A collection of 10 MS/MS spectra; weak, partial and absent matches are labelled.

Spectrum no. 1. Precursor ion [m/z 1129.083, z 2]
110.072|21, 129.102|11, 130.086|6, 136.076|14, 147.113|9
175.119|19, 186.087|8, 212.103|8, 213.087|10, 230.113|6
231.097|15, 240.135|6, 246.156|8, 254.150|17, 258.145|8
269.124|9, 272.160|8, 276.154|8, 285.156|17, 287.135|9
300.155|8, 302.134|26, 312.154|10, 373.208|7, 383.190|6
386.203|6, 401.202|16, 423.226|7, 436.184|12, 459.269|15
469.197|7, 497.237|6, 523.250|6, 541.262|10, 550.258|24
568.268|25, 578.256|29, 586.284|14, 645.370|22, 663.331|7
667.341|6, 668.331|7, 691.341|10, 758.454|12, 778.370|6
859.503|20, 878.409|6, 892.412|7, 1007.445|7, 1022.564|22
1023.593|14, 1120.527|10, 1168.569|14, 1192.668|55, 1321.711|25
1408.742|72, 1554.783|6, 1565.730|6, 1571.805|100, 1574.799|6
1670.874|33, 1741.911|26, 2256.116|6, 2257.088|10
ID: VGQTEAVYSEGIYTLSVNVAR via the M+1 peak - firm
Fragment assignments: [(129.102, "a2"), (136.076, "imm(Y)"), (175.119, "y1"), (186.087, "int GQ"), (212.103, "int QT-H2O"), (213.087, "int TE-H2O"), (230.113, "int QT"), (231.097, "int TE"), (246.156, "y2"), (269.124, "int GQT-H2O"), (285.156, "b3"), (287.135, "int GQT"), (300.155, "int EAV"), (302.134, "int TEA"), (386.203, "b4"), (401.202, "int TEAV"), (459.269, "y4"), (497.237, "b5-H2O"), (568.268, "b6-H2O"), (586.284, "b6"), (645.370, "y6"), (667.341, "b7-H2O"), (668.331, "b7-NH3"), (758.454, "y7"), (859.503, "y8"), (1022.564, "y9"), (1192.668, "y11"), (1321.711, "y12"), (1408.742, "y13"), (1554.783, "y14-NH3"), (1571.805, "y14"), (1670.874, "y15"), (1741.911, "y16")]

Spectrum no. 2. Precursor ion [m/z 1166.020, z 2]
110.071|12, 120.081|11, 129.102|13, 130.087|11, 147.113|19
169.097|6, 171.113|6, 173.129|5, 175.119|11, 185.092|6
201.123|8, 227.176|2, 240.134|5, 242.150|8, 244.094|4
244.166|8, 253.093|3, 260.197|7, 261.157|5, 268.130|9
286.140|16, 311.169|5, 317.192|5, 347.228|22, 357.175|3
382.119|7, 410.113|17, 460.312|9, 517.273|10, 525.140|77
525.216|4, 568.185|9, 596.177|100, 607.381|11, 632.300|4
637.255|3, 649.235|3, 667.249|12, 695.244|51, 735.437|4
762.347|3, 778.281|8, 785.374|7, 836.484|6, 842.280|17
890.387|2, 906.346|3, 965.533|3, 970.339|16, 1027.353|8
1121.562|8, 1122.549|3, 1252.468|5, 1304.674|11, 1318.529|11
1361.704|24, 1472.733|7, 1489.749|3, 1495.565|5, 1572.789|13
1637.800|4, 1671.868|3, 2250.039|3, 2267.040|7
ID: C(+39.99)EHDAVM(+15.99)QGPQNETQFLSIK - fair
Fragment assignments: [(110.071, "imm(H)"), (120.081, "imm(F)"), (129.102, "y1-H2O"), (130.087, "y1-NH3"), (147.113, "y1"), (171.113, "int AV"), (173.129, "int LS-CO"), (201.123, "int LS"), (244.094, "int NE"), (253.093, "int HD"), (260.197, "y2"), (261.157, "int FL"), (286.140, "int DAV"), (347.228, "y3"), (382.119, "a3"), (410.113, "b3"), (460.312, "y4"), (525.140, "b4"), (568.185, "a5"), (596.177, "b5"), (607.381, "y5"), (667.249, "a6"), (695.244, "b6"), (735.437, "y6"), (778.281, "b7-CH4SO"), (836.484, "y7"), (842.280, "b7"), (906.346, "b8-CH4SO"), (965.533, "y8"), (970.339, "b8"), (1027.353, "b9"), (1252.468, "b11"), (1304.674, "y11"), (1361.704, "y12"), (1472.733, "y13-NH3"), (1489.749, "y13"), (1495.565, "b13"), (1671.868, "y15-CH4SO")]

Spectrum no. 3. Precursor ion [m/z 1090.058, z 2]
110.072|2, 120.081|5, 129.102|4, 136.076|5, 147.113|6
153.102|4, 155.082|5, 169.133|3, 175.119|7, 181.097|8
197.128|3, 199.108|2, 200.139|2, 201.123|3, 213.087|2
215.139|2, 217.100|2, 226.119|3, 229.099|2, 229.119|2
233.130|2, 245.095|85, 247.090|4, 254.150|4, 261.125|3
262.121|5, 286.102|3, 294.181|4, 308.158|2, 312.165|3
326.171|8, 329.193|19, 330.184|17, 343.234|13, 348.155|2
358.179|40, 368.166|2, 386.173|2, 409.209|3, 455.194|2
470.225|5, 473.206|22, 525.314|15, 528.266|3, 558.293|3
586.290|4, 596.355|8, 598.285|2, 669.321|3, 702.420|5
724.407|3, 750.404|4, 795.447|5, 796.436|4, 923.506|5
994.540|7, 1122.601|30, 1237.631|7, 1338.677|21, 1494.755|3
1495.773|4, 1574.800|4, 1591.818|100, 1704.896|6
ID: DLPM(+15.99)IPGVTDGAAQAQAPVPGR via the M+2 peak - firm
Fragment assignments: [(155.082, "int PG"), (169.133, "int PV-CO"), (175.119, "y1"), (197.128, "int PV"), (201.123, "a2"), (217.100, "int PM(+15.99)-CO"), (229.119, "b2"), (233.130, "int M(+15.99)I-CO"), (245.095, "int PM(+15.99)"), (254.150, "int PGV"), (261.125, "int M(+15.99)I"), (294.181, "int PVP"), (308.158, "b3-H2O"), (312.165, "y3-NH3"), (326.171, "b3"), (329.193, "y3"), (358.179, "int LPM(+15.99)"), (409.209, "b4-CH4SO"), (455.194, "b4-H2O"), (470.225, "int PGVTD"), (473.206, "b4"), (525.314, "y5"), (558.293, "a5"), (586.290, "b5"), (596.355, "y6"), (724.407, "y7"), (795.447, "y8"), (923.506, "y9"), (994.540, "y10"), (1122.601, "y12"), (1237.631, "y13"), (1338.677, "y14"), (1494.755, "y16"), (1574.800, "y17-NH3"), (1591.818, "y17"), (1704.896, "y18")]

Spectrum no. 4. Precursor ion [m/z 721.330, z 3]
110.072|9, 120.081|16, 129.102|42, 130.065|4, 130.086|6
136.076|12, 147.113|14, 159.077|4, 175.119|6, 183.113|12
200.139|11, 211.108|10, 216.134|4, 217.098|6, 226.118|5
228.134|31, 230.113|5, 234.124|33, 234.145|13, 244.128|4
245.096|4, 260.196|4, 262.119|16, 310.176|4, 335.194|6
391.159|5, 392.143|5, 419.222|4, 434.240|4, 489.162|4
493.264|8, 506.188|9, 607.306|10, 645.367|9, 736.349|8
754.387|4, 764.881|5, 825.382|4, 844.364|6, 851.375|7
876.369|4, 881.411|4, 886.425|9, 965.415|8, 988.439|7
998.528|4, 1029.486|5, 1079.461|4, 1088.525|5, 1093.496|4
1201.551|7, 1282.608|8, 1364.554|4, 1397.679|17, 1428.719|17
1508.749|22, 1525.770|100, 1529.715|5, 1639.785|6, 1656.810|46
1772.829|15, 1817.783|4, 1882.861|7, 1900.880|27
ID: NFEDMPPSRPGSSDTSGRPK - good
Fragment assignments: [(120.081, "imm(F)"), (129.102, "y1-H2O"), (130.086, "y1-NH3"), (147.113, "y1"), (234.124, "a2"), (262.119, "b2"), (391.159, "b3"), (392.143, "int FED"), (489.162, "b4-NH3"), (506.188, "b4"), (645.367, "y6"), (754.387, "y15-H2O 2+"), (886.425, "y17 2+"), (1088.525, "y11"), (1428.719, "y14"), (1508.749, "y15-NH3"), (1525.770, "y15"), (1639.785, "y16-NH3"), (1656.810, "y16"), (1882.861, "y18-H2O"), (1900.880, "y18")]

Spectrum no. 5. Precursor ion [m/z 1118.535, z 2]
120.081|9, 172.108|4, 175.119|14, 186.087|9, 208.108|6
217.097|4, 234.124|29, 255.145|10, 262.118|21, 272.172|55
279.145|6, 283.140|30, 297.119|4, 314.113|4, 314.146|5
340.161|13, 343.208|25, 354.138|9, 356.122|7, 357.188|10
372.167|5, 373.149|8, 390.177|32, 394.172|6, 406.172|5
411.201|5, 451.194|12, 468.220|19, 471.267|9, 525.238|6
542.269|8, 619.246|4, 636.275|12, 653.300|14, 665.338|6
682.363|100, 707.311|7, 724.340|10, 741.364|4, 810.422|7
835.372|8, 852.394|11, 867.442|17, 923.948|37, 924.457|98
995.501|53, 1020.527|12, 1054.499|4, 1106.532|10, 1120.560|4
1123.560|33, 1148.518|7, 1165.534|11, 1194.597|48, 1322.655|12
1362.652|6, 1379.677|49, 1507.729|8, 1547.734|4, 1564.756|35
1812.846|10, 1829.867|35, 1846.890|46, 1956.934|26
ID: NFQPGQGQGQAQAGGQPNQAPR - fair
Fragment assignments: [(120.081, "imm(F)"), (175.119, "y1"), (186.087, "int GQ"), (234.124, "a2"), (255.145, "y2-NH3"), (262.118, "b2"), (272.172, "y2"), (283.140, "int QPG"), (314.146, "int QGQ"), (340.161, "int QPN"), (343.208, "y3"), (372.167, "b3-H2O"), (373.149, "b3-NH3"), (390.177, "b3"), (411.201, "int QPGQ"), (468.220, "int QPNQ"), (471.267, "y4"), (525.238, "int PGQGQG"), (665.338, "y6-NH3"), (682.363, "y6"), (810.422, "y7"), (867.442, "y8"), (923.948, "y19 2+"), (924.457, "y9"), (995.501, "y10"), (1106.532, "y11-NH3"), (1123.560, "y11"), (1194.597, "y12"), (1322.655, "y13"), (1362.652, "y14-NH3"), (1379.677, "y14"), (1507.729, "y15"), (1547.734, "y16-NH3"), (1564.756, "y16"), (1829.867, "y19-NH3"), (1846.890, "y19")]

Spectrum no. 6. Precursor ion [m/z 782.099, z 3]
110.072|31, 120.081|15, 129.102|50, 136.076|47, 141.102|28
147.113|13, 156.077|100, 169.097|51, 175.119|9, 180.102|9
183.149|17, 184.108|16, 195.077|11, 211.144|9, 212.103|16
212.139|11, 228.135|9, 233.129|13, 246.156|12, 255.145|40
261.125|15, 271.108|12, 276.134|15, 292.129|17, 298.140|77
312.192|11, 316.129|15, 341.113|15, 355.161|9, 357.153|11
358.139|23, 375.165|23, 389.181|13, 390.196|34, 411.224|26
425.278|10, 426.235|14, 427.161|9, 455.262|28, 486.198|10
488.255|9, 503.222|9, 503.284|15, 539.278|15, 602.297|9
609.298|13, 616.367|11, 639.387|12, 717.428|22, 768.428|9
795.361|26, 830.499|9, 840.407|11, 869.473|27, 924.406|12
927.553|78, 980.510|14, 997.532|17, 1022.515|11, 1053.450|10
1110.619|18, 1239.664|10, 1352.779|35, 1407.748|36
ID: NPYQVIM(+15.99)KPTNLPITLLNEK via the M+2 peak - firm
Fragment assignments: [(129.102, "y1-H2O"), (136.076, "imm(Y)"), (147.113, "y1"), (184.108, "a2"), (195.077, "b2-NH3"), (212.103, "b2"), (312.192, "int PIT"), (357.153, "b3-H2O"), (358.139, "b3-NH3"), (375.165, "b3"), (389.181, "int PYQ"), (390.196, "y3"), (425.278, "int LPIT"), (426.235, "int PTNL"), (486.198, "b4-NH3"), (488.255, "int QVIM(+15.99)"), (503.222, "b4"), (503.284, "y4"), (602.297, "b5"), (616.367, "y5"), (830.499, "y7"), (927.553, "y8"), (1352.779, "y12")]

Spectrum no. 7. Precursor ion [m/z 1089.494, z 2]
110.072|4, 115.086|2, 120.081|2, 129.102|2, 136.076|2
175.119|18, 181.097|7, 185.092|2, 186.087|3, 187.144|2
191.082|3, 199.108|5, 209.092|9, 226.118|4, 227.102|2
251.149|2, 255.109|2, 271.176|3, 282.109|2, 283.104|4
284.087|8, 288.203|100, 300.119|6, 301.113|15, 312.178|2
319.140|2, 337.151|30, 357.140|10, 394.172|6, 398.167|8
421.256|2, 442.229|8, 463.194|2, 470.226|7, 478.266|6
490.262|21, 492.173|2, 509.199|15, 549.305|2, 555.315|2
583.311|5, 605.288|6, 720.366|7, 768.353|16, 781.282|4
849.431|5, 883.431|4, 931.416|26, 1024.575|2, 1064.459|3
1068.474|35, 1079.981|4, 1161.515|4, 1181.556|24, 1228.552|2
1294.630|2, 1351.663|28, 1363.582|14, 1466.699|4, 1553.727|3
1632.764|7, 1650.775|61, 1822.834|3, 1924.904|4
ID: EPQGDPSDGILHYYDSDIR via the M+1 peak - firm
Fragment assignments: [(110.072, "imm(H)"), (136.076, "imm(Y)"), (175.119, "y1"), (185.092, "int PS"), (186.087, "int QG"), (199.108, "a2"), (209.092, "b2-H2O"), (226.118, "int PQ"), (227.102, "b2"), (251.149, "int LH"), (271.176, "y2-NH3"), (282.109, "int DPS-H2O"), (288.203, "y2"), (300.119, "int DPS"), (301.113, "int QGD"), (337.151, "b3-H2O"), (357.140, "int GDPS"), (394.172, "b4-H2O"), (398.167, "int PQGD"), (421.256, "int GILH"), (470.226, "int PSDGI"), (490.262, "y4"), (509.199, "b5-H2O"), (583.311, "int PSDGIL"), (605.288, "y5"), (768.353, "y6"), (931.416, "y7"), (1068.474, "y8"), (1079.981, "prec-H2O 2+"), (1181.556, "y9"), (1228.552, "b12-H2O"), (1351.663, "y11"), (1466.699, "y12"), (1553.727, "y13"), (1632.764, "y14-H2O"), (1650.775, "y14"), (1822.834, "y16")]

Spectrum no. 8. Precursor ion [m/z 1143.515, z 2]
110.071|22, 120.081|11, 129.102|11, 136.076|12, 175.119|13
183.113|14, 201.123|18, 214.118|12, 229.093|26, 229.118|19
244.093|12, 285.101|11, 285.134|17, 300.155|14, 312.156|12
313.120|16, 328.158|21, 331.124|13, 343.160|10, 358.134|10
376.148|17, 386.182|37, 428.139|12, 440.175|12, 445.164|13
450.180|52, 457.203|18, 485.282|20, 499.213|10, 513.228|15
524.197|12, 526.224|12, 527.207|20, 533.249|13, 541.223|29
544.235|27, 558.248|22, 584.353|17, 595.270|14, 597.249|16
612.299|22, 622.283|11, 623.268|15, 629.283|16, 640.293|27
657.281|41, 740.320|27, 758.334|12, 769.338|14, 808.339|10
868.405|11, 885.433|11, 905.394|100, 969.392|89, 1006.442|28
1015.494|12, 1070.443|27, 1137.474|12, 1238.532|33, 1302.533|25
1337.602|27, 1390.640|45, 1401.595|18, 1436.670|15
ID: LSENNVEVVTMTPGSMFHM(+15.99)F - good
Fragment assignments: [(110.071, "imm(H)"), (120.081, "imm(F)"), (183.113, "b2-H2O"), (201.123, "b2"), (312.156, "b3-H2O"), (313.120, "y2"), (331.124, "int SEN"), (343.160, "int NVE"), (358.134, "int ENN"), (386.182, "y3-CH4SO"), (445.164, "int SENN"), (450.180, "y3"), (457.203, "int ENNV"), (533.249, "y4-CH4SO"), (541.223, "b5-NH3"), (558.248, "b5"), (597.249, "y4"), (640.293, "b6-NH3"), (657.281, "int PGSMFH"), (769.338, "b7-NH3"), (808.339, "y7-CH4SO"), (868.405, "b8-NH3"), (885.433, "b8"), (905.394, "y8-CH4SO"), (969.392, "y8"), (1006.442, "y9-CH4SO"), (1070.443, "y9"), (1238.532, "y11-CH4SO"), (1302.533, "y11"), (1337.602, "y12-CH4SO"), (1401.595, "y12"), (1436.670, "y13-CH4SO")]

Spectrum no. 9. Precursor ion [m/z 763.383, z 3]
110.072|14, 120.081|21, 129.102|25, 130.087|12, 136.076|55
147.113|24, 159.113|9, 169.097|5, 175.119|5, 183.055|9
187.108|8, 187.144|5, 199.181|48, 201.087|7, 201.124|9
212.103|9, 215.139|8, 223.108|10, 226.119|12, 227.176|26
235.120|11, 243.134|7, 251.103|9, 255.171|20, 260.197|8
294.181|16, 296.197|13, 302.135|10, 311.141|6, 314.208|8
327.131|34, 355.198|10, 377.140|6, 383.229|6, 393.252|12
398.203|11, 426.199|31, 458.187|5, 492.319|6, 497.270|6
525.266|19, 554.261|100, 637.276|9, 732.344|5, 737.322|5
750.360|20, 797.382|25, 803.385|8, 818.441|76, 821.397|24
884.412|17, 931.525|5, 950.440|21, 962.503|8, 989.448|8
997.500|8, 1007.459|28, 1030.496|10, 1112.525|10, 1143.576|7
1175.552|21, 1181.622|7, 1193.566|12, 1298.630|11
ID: HPC(+57.02)LELAEGVSYIPNDVVFK via the M+1 peak - good; else HPC(+57.02)LEIAEGVSYIPNDVVFK via the M+1 peak - speculative
These differ only by I and L, which have the same mass.
Fragment assignments (best match): [(110.072, "imm(H)"), (120.081, "imm(F)"), (129.102, "y1-H2O"), (130.087, "y1-NH3"), (136.076, "imm(Y)"), (147.113, "y1"), (159.113, "int VS-CO"), (169.097, "int VS-H2O"), (187.108, "int VS"), (201.087, "int AE"), (212.103, "int PN"), (215.139, "int LE-CO"), (223.108, "int SY-CO"), (235.120, "b2"), (243.134, "int LE"), (251.103, "int SY"), (294.181, "y2"), (327.131, "int PND"), (377.140, "b3-H2O"), (393.252, "y3"), (426.199, "int PNDV"), (492.319, "y4"), (525.266, "int PNDVV"), (637.276, "b5"), (732.344, "b6-H2O"), (750.360, "b6"), (803.385, "b7-H2O"), (818.441, "y7"), (821.397, "b7"), (931.525, "y8"), (950.440, "b8"), (989.448, "b9-H2O"), (997.500, "b18 2+"), (1007.459, "b9"), (1175.552, "b11-H2O"), (1181.622, "y10"), (1193.566, "b11")]

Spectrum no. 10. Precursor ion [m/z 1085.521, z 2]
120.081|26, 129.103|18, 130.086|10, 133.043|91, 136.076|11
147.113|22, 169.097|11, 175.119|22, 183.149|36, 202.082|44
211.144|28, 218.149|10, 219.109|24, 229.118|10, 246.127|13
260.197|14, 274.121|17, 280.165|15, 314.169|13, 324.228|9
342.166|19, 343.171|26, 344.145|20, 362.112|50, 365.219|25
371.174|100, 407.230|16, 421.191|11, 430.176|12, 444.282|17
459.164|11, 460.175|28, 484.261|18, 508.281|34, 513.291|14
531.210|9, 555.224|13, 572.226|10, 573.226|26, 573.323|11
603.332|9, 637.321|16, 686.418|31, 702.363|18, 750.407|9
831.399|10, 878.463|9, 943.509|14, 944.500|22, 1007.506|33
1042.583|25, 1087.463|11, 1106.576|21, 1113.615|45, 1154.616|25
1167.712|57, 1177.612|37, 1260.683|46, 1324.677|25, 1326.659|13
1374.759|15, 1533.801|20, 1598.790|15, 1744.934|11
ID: SNC(+57.02)PLC(+57.02)LFAVEQLETM(+15.99)LK via the M+1 peak - firm
Fragment assignments: [(120.081, "imm(F)"), (129.103, "y1-H2O"), (130.086, "y1-NH3"), (133.043, "imm(C(cam))"), (147.113, "y1"), (202.082, "b2"), (260.197, "y2"), (362.112, "b3"), (371.174, "int C(+57.02)PL"), (407.230, "y3"), (421.191, "int C(+57.02)LF"), (444.282, "y4-CH4SO"), (459.164, "b4"), (484.261, "int PLC(+57.02)L"), (508.281, "y4"), (555.224, "b5-NH3"), (573.323, "y5-CH4SO"), (637.321, "y5"), (702.363, "int PLC(+57.02)LFA"), (750.407, "y6"), (878.463, "y7"), (943.509, "y8-CH4SO"), (1007.506, "y8"), (1042.583, "y9-CH4SO"), (1106.576, "y9"), (1113.615, "y10-CH4SO"), (1177.612, "y10"), (1260.683, "y11-CH4SO"), (1324.677, "y11"), (1533.801, "y13-CH4SO")]

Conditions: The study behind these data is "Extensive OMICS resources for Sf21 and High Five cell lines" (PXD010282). Species listed for the study: Spodoptera frugiperda and Trichoplusia ni. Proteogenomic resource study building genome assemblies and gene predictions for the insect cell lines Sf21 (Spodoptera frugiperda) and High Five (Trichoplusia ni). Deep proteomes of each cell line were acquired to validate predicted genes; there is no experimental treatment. Protease: trypsin. Multiply charged fragments may be listed at their singly charged m/z, since the data were charge-deconvoluted.